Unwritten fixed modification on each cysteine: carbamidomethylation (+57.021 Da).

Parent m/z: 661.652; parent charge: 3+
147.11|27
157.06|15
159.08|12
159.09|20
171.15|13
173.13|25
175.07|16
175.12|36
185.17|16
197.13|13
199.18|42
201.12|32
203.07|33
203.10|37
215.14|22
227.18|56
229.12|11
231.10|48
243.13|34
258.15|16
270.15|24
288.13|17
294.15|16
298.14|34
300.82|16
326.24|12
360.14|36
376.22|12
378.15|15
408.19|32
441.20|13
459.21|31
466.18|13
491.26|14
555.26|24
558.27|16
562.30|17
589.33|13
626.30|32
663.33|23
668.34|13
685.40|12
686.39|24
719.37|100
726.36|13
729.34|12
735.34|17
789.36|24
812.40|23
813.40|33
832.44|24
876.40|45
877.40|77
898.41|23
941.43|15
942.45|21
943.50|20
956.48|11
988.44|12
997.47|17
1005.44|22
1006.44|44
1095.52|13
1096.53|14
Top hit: TEEVVGNFM(+15.99)QIGSQATQK
Chance of being right: 99%
Molecular formula: C83H135N23O31S | Intensity explained: 29% | Bonds covered: 10 of 17 | Neutral mass: 1981.934 Da
What each peak is:
147.11|27 y1
157.06|15 none
159.08|12 none
159.09|20 none
171.15|13 none
173.13|25 none
175.07|16 none
175.12|36 none
185.17|16 none
197.13|13 none
199.18|42 none
201.12|32 none
203.07|33 none
203.10|37 a2
215.14|22 none
227.18|56 none
229.12|11 none
231.10|48 b2
243.13|34 none
258.15|16 y2-NH3
270.15|24 none
288.13|17 none
294.15|16 none
298.14|34 none
300.82|16 none
326.24|12 none
360.14|36 b3
376.22|12 y3
378.15|15 none
408.19|32 none
441.20|13 b4-H2O
459.21|31 b4
466.18|13 GNFM(+15.99) internal
491.26|14 none
555.26|24 none
558.27|16 b5
562.30|17 none
589.33|13 none
626.30|32 none
663.33|23 none
668.34|13 none
685.40|12 none
686.39|24 none
719.37|100 y7
726.36|13 none
729.34|12 b7
735.34|17 none
789.36|24 none
812.40|23 none
813.40|33 none
832.44|24 y8
876.40|45 b8
877.40|77 none
898.41|23 none
941.43|15 none
942.45|21 none
943.50|20 none
956.48|11 none
988.44|12 none
997.47|17 none
1005.44|22 b9-H2O
1006.44|44 none
1095.52|13 none
1096.53|14 none

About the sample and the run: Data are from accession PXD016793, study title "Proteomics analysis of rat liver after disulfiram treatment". Taxon: Rattus norvegicus. Conditions of this sample: strain: Sprague-Dawley; material: liver; treatment: disulfiram; dose: 100 mg/kg body weight; medium: standard diet; time: 12 weeks. enzyme=trypsin. The instrument in this experiment was Q Exactive; ions were fragmented by HCD.